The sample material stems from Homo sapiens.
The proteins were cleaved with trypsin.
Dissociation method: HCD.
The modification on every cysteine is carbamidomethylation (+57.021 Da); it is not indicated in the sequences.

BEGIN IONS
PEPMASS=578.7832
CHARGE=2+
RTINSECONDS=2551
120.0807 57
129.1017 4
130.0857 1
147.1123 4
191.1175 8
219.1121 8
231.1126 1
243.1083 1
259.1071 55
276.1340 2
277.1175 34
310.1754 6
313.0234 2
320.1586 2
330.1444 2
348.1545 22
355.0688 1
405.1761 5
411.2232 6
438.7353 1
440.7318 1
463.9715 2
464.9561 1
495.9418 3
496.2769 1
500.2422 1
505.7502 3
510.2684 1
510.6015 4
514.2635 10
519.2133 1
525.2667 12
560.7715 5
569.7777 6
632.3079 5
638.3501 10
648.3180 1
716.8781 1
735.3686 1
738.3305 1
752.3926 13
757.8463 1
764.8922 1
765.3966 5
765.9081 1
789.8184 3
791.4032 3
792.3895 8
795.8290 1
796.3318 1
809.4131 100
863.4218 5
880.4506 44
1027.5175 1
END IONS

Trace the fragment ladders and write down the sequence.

For the precursor at m/z 578.7832 in charge state 2+, the neutral mass is 1155.552 Da.

Starting from water plus a proton (19.018), the y series reads from the C-terminus:
y1 147.1123: +128.0945 = K
y2 310.1754: +163.0631 = Y
y3 411.2232: +101.0478 = T
y4 525.2667: +114.0435 = N
y5 638.3501: +113.0834 = L/I
y6 752.3926: +114.0425 = N
y7 809.4131: +57.0205 = G
y8 880.4506: +71.0375 = A
y9 1027.5175: +147.0669 = F
What is left from the last y ion to MH+: 129.04 = maybe E

Here is the b series, read from the N-terminus and starting from a proton (1.007):
b2 277.1175: +276.1102 = possibly E + F
b3 348.1545: +71.0370 = A
b4 405.1761: +57.0216 = G
b5 519.2133: +114.0372 = N
b6 632.3079: +113.0946 = L/I

Combined: [gap 129.04]FAGNLNTYK. These steps give only the mass of each gap. Mass does not tell L from I, so L stands for either.

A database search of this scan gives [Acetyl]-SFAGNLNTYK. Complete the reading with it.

[Acetyl]-S accounts for the 129.04 gap (calc. 129.043).
Whole peptide: calculated 1155.556 Da, measured 1155.552.

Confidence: very strong
What each peak is:
120.0807: Imm-F
129.1017: y1-H2O
130.0857: y1-NH3
147.1123: y1
191.1175: int. FA-CO
219.1121: int. FA
243.1083: int. AGN
259.1071: b2-H2O
276.1340: int. FAG
277.1175: b2
310.1754: y2
320.1586: a3
330.1444: b3-H2O
348.1545: b3
405.1761: b4
411.2232: y3
440.7318: y8(2+)
505.7502: y9-NH3(2+)
514.2635: y9(2+)
519.2133: b5
525.2667: y4
569.7777: precursor-H2O(2+)
632.3079: b6
638.3501: y5
735.3686: y6-NH3
752.3926: y6
791.4032: y7-H2O
792.3895: y7-NH3
809.4131: y7
863.4218: y8-NH3
880.4506: y8
1027.5175: y9